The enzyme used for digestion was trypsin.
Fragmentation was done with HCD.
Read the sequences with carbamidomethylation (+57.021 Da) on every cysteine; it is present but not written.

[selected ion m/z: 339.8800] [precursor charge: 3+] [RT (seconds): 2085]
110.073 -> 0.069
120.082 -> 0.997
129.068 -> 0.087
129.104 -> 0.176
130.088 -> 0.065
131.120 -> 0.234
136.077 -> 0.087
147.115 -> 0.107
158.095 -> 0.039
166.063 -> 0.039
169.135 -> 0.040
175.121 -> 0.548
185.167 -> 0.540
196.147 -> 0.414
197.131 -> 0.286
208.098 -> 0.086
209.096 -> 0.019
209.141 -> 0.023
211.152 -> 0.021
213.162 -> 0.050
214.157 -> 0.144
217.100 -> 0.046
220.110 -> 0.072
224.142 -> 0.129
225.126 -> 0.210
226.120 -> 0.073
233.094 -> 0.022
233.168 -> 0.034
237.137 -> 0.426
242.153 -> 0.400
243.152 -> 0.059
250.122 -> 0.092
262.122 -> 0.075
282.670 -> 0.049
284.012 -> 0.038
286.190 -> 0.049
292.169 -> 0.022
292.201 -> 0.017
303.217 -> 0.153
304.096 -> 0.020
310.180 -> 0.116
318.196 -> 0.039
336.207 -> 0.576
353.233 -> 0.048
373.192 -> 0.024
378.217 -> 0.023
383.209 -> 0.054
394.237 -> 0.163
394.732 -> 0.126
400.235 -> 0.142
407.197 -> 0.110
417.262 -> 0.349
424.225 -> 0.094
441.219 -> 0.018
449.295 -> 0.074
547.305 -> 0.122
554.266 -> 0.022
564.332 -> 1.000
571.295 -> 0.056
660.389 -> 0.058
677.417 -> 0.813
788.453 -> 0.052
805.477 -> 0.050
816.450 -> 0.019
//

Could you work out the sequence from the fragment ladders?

In neutral form, the 3+ precursor at m/z 339.8800 has a mass of 1016.618 Da.

From the C-terminus, the y series, with water plus one proton (19.018) as its origin:
y1 175.121: +156.103 = R
y2 303.217: +128.096 = K
y3 417.262: +114.045 = N
y4 564.332: +147.070 = F
y5 677.417: +113.085 = L/I
y6 805.477: +128.060 = Q
How far from the last y ion to MH+? 212.15 = tentatively L/I + V, order unknown

So far the sequence reads (212.15 Da)QLFNKR, with masses in place of the unread parts. L stands for leucine or isoleucine, which have the same mass.

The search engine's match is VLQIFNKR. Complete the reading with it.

VL weighs 212.152, for the gap of 212.15.
The peptide's calculated mass is 1016.613 Da.

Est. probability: 99%
Matched peaks: 120.08 [Imm-F] | 158.10 [y1-NH3] | 175.12 [y1] | 185.17 [a2] | 213.16 [b2] | 214.16 [internal LQ-CO] | 242.15 [internal LQ] | 262.12 [internal FN] | 282.67 [y4 2+] | 286.19 [y2-NH3] | 303.22 [y2] | 394.73 [y6-NH3 2+] | 400.24 [y3-NH3] | 417.26 [y3] | 547.31 [y4-NH3] | 564.33 [y4] | 660.39 [y5-NH3] | 677.42 [y5] | 788.45 [y6-NH3] | 805.48 [y6]